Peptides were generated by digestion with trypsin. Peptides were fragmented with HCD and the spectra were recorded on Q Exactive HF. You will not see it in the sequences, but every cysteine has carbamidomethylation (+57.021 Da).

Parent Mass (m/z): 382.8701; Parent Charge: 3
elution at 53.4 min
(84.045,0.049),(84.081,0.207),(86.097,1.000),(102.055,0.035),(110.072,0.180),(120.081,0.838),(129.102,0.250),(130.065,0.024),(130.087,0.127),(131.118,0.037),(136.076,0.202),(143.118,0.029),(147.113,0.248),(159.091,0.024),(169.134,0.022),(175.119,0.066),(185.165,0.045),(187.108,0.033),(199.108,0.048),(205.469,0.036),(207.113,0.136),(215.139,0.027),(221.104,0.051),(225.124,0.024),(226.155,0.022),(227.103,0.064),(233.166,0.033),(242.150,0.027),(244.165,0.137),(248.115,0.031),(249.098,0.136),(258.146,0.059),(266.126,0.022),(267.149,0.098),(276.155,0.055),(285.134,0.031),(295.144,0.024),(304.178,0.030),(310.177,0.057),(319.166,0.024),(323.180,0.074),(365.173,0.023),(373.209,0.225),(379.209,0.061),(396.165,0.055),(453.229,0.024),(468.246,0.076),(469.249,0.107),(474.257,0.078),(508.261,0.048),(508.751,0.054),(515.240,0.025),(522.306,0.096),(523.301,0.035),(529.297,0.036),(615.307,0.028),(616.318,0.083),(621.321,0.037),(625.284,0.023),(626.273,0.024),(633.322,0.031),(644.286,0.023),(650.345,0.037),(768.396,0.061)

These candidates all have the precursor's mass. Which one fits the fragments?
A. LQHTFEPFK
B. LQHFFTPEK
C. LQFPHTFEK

Choice B, LQHFFTPEK.

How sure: very high, 99%
Interpreted peaks:
mz,ion
147.11,y1
276.16,y2
373.21,y3
187.11,y3^2
474.26,y4
621.32,y5
768.40,y6
453.23,y7^2
242.15,b2
379.21,b3
129.10,y1-H2O
130.09,y1-NH3
258.15,y2-H2O
508.75,y8-NH3^2
225.12,b2-NH3
199.11,int. TP
227.10,int. PE
266.13,int. QH
267.15,int. FF-CO
285.13,int. HF
295.14,int. FF
84.05,imm(E-H2O)
84.08,imm(K-NH3)
86.10,imm(L/I)
102.06,imm(E)
110.07,imm(H)
120.08,imm(F)